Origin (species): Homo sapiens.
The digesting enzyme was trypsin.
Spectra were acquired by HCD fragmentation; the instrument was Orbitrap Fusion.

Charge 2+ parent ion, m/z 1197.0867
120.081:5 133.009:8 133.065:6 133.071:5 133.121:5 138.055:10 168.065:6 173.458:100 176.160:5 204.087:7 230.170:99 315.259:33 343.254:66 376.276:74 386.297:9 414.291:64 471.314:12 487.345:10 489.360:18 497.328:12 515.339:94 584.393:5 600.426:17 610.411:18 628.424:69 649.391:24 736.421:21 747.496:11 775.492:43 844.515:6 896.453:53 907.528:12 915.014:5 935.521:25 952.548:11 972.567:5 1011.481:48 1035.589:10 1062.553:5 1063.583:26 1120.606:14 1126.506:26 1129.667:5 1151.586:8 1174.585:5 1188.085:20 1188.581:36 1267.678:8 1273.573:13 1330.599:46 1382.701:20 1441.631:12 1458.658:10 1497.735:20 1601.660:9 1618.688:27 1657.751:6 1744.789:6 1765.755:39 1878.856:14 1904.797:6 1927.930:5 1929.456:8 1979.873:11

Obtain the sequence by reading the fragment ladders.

Precursor (2+) at m/z 1197.0867: neutral mass 2392.159 Da.

y ions read from the C-terminal end; the starting point is water plus a proton (19.018):
y1 376.276: +357.258 = K(+229.16)
y2 489.360: +113.084 = L/I
y3 649.391: +160.031 = C(+57.02)
y4 736.421: +87.030 = S
y5 896.453: +160.032 = C(+57.02)
y6 1011.481: +115.028 = D
y7 1126.506: +115.025 = D
y8 1273.573: +147.067 = F
y9 1330.599: +57.026 = G
y10 1458.658: +128.059 = Q
y11 1618.688: +160.030 = C(+57.02)
y12 1765.755: +147.067 = F
y14 1979.873: +214.118 = a gap, perhaps L/I + T
Final y -> MH+: 413.29 = a gap, perhaps A + L/I, after taking off the terminal +229.16

b series (read from the N-terminus; start 1.007, a proton):
b1 343.254: +342.247 = L/I with the terminal +229.16
b2 414.291: +71.037 = A
b3 515.339: +101.048 = T
b4 628.424: +113.085 = L/I
b5 775.492: +147.068 = F
b6 935.521: +160.029 = C(+57.02)
b7 1063.583: +128.062 = Q
b8 1120.606: +57.023 = G
b9 1267.678: +147.072 = F
b10 1382.701: +115.023 = D
b11 1497.735: +115.034 = D
b12 1657.751: +160.016 = C(+57.02)
b13 1744.789: +87.038 = S
Between the last b ion and the whole peptide (MH+ - H2O): 630.37 = unidentified residues

Spectrum assigned to [TMT6plex]-LATIFC[Carbamidomethyl]QGFDDC[Carbamidomethyl]SC[Carbamidomethyl]IK[TMT6plex] (calc. 2392.163 Da). The steps do not tell L from I, so the letters chosen there are not shown by the ladders.

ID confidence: 0.99
Annotated peaks: 120.081 [imm F] | 230.170 [intact tag] | 315.259 [a1] | 343.254 [b1] | 376.276 [y1] | 386.297 [a2] | 414.291 [b2] | 487.345 [a3] | 489.360 [y2] | 497.328 [b3-H2O] | 515.339 [b3] | 600.426 [a4] | 610.411 [b4-H2O] | 628.424 [b4] | 649.391 [y3] | 736.421 [y4] | 747.496 [a5] | 775.492 [b5] | 896.453 [y5] | 907.528 [a6] | 935.521 [b6] | 1011.481 [y6] | 1035.589 [a7] | 1063.583 [b7] | 1120.606 [b8] | 1126.506 [y7] | 1188.085 [prec-H2O++] | 1188.581 [prec-NH3++] | 1267.678 [b9] | 1273.573 [y8] | 1330.599 [y9] | 1382.701 [b10] | 1441.631 [y10-NH3] | 1458.658 [y10] | 1497.735 [b11] | 1601.660 [y11-NH3] | 1618.688 [y11] | 1657.751 [b12] | 1744.789 [b13] | 1765.755 [y12] | 1979.873 [y14]